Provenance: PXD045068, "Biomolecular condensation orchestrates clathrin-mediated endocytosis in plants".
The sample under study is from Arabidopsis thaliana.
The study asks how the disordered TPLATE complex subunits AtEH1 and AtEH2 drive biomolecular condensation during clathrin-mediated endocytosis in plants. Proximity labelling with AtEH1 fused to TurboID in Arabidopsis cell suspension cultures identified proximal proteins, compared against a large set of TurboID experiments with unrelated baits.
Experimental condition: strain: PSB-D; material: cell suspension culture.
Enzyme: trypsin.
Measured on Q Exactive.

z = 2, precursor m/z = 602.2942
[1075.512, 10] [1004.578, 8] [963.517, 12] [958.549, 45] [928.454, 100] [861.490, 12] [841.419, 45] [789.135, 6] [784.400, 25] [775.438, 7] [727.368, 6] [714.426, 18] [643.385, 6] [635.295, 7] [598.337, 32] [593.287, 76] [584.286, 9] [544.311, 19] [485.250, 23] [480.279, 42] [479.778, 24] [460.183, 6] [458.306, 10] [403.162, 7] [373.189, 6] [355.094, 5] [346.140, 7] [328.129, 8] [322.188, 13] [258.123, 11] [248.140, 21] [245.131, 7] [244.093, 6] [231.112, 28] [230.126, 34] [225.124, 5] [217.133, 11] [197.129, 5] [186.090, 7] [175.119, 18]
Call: QFSGGELYFR [99%]
Molecular formula: C56H78N14O16 | Precursor mass error: +1.5 ppm | Matched intensity: 54% | Backbone bonds with an ion: 9 of 9 | Precursor neutral mass: 1202.574 Da | Order taken from the database: none
Matched peaks:
y(8): 928.45
p-18^2+: 593.29
y(7): 841.42
y(4): 598.34
y(6): 784.40
y(3): 485.25
a(2): 248.14
y(1): 175.12
y(2): 322.19
b(2)-18: 258.12
y(9): 1075.51
b(3)-17: 346.14
b(4)-17: 403.16
y(5): 727.37
b(5)-17: 460.18
int. GGE: 244.09
Probably mixed in: SGVPFQQGLIR/2 at m/z 601.34, with y(4) 458.31, y(6) 714.43, y(7) 861.49, y(8) 958.55